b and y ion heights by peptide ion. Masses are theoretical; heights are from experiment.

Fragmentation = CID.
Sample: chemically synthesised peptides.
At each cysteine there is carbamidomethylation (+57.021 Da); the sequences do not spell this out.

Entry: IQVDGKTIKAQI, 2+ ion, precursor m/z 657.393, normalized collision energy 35
242.150 21 b2
331.198 8 y3
341.218 8 b3
371.708 2 b7^2
401.263 4 y7^2
428.250 6 b8^2
456.245 9 b4
459.293 13 y4
487.287 2 y9^2
492.298 6 b9^2
513.267 6 b5
527.816 26 b10^2
536.822 28 y10^2
572.377 11 y5
591.846 100 b11^2
600.851 70 y11^2
641.362 49 b6
673.424 79 y6
742.409 6 b7
801.519 4 y7
855.493 11 b8
858.541 17 y8
973.568 19 y9
983.588 11 b9
1054.625 17 b10
1072.636 30 y10
1182.684 2 b11

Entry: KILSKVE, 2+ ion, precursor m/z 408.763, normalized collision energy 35
148.060 14 y1
242.186 10 b2
247.129 12 y2
285.702 12 b5^2
335.237 6 b6^2
344.716 4 y6^2
355.270 8 b3
375.224 4 y3
442.302 8 b4
462.256 16 y4
570.397 12 b5
575.340 100 y5
669.466 18 b6
688.424 86 y6

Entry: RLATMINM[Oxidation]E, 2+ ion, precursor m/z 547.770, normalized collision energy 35
270.192 4 b2
295.096 19 y2
341.230 18 b3
343.705 3 b6^2
400.726 4 b7^2
409.139 70 y3
442.277 18 b4
474.244 70 b8^2
522.223 26 y4
573.318 39 b5
653.263 13 y5
686.402 100 b6
754.311 16 y6
800.445 38 b7
825.348 4 y7
938.432 7 y8
947.480 15 b8

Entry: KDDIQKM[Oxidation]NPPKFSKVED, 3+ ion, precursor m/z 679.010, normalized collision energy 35
244.129 9 b2
263.087 12 y2
359.156 24 b3
362.156 9 y3
362.679 3 y6^2
426.727 6 y7^2
472.240 15 b4
475.253 12 y8^2
490.251 12 y4
495.240 21 b8^2
523.779 73 y9^2
543.766 18 b9^2
577.283 12 y5
580.801 18 y10^2
600.299 30 b5
654.319 21 y11^2
656.340 33 b11^2
718.366 24 y12^2
724.351 21 y6
728.394 18 b6
729.874 15 b12^2
773.390 42 b13^2
782.395 30 y13^2
837.438 76 b14^2
838.937 55 y14^2
852.446 18 y7
875.429 12 b7
886.972 88 b15^2
896.451 100 y15^2
949.499 24 y8
951.493 58 b16^2
953.964 97 y16^2
989.472 33 b8
1046.552 27 y9
1160.595 3 y10

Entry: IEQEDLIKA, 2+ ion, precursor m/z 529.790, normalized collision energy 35
218.150 31 y2
243.134 44 b2
331.234 11 y3
371.193 9 b3
408.727 15 y7^2
444.318 8 y4
473.248 12 y8^2
485.266 17 b8^2
500.235 8 b4
559.345 10 y5
615.262 6 b5
688.388 22 y6
728.346 20 b6
816.446 100 y7
841.430 73 b7
945.489 12 y8